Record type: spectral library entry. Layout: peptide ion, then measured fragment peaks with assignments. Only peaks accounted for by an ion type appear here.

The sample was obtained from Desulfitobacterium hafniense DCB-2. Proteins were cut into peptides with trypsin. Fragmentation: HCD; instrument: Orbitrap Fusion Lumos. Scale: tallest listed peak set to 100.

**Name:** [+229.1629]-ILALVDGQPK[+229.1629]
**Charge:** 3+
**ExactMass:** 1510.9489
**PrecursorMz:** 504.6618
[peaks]
	101.072,"3" <Imm-Q>
	145.062,"5" <DG-CO internal>
	157.135,"1" <LA-CO internal>
	173.057,"9" <DG internal>
	185.130,"2" <LA internal>
	185.166,"2" <LV-CO internal>
	186.089,"5" <GQ internal>
	187.109,"1" <VD-CO internal>
	213.161,"1" <LV internal>
	215.104,"8" <VD internal>
	230.172,"25" <intact tag>
	237.170,"21" <y2²⁺>
	272.126,"1" <VDG internal>
	292.686,"1" <y3-NH3²⁺>
	301.117,"3" <DGQ internal>
	315.262,"7" <a1>
	328.190,"1" <LVD internal>
	343.257,"16" <b1>
	376.279,"33" <y1>
	428.347,"1" <a2>
	456.342,"26" <b2>
	473.333,"100" <y2>
	499.385,"5" <a3>
	527.380,"80" <b3>
	584.366,"4" <y3-NH3>
	612.470,"6" <a4>
	640.465,"75" <b4>
	641.387,"5" <y4-NH3>
	658.414,"2" <y4>
	711.539,"2" <a5>
	739.534,"13" <b5>
	756.416,"2" <y5-NH3>
	773.442,"4" <y5>
	854.562,"7" <b6>
	911.584,"3" <b7>
ID confidence: firm